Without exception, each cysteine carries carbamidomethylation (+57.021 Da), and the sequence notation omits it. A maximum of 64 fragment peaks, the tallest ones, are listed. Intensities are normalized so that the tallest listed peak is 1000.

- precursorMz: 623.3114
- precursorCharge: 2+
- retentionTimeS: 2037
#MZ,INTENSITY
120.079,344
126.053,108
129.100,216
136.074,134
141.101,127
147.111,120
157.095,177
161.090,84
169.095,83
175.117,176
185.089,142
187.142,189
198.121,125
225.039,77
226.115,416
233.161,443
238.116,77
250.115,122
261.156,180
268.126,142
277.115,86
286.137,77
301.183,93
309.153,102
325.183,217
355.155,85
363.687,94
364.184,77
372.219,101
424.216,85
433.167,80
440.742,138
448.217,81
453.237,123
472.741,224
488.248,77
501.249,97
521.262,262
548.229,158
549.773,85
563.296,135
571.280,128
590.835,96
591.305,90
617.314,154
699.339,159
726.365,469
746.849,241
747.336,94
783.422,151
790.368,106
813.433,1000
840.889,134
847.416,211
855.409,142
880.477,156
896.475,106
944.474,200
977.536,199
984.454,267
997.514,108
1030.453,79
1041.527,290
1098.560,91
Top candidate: SPTM[Oxidation]PVAELER, probability 99%
Modifications: oxidation on M4 | Chemical formula: C52H88N14O19S | Monoisotopic mass: 1244.6071 Da | Precursor error: +0.9 ppm | Matched intensity: 22% | Backbone bonds with an ion: 5 of 10
Fragment annotation: 175.117 y1; 617.314 y5; 813.433 y7; 185.089 b2; 286.137 b3; 433.167 b4; 896.475 y8-CH4SO; 997.514 y9-CH4SO; 571.280 y10-NH3++; 268.126 b3-H2O; 157.095 a2; 591.305 precursor-CH4SO++

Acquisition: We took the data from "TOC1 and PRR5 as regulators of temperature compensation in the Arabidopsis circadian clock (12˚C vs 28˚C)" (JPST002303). The specimen is from Arabidopsis thaliana. Proteolysis: trypsin. Note that the data were acquired on Orbitrap Exploris 480 with HCD fragmentation.